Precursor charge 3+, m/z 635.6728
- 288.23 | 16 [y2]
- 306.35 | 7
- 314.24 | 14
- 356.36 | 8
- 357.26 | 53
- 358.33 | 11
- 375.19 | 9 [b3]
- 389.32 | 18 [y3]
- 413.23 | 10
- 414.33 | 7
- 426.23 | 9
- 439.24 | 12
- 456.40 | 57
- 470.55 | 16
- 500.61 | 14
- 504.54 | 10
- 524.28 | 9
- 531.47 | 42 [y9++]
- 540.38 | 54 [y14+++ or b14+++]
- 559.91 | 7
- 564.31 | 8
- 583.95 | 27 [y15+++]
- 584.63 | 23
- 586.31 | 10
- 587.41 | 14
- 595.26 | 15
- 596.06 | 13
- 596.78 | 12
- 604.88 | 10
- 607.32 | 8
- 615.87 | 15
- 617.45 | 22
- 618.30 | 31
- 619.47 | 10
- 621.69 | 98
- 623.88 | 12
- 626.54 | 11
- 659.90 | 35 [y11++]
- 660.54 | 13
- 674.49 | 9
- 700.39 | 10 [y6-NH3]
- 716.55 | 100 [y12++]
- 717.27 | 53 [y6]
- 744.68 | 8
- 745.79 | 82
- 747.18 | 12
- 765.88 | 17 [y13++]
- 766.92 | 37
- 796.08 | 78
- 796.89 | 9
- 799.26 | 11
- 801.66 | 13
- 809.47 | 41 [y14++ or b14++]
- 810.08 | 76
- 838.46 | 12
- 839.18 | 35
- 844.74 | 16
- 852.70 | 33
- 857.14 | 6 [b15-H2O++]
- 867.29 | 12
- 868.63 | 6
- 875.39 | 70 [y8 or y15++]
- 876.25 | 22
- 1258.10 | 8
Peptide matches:
- [+43.0058]-IMSVIKEWGTGRDTLR: probable, 90%
PTMs: carbamylation on the N-terminus; Molecular formula: C82H137N25O25S; Mass error: +1.4 ppm; Intensity explained: 32%; From protein: Sarcoplasmic/endoplasmic reticulum calcium ATPase 1 (Atp2a1, Q8R429); Position in protein: 545-560; Protein's organism: Mus musculus; Order taken from the database: M2-S3, K6-E7, W8-T10, G11-D13, L15-R16

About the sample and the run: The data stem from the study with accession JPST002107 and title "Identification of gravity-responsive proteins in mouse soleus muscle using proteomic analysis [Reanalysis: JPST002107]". Sample organism: Mus musculus. Recorded for this sample: strain: C57BL/6J; material: soleus muscle; treatment: spaceflight. Peptides were generated by digestion with trypsin. The spectra were recorded on LTQ Orbitrap Elite. Low-resolution MS/MS; allow 0.5 m/z on fragment masses.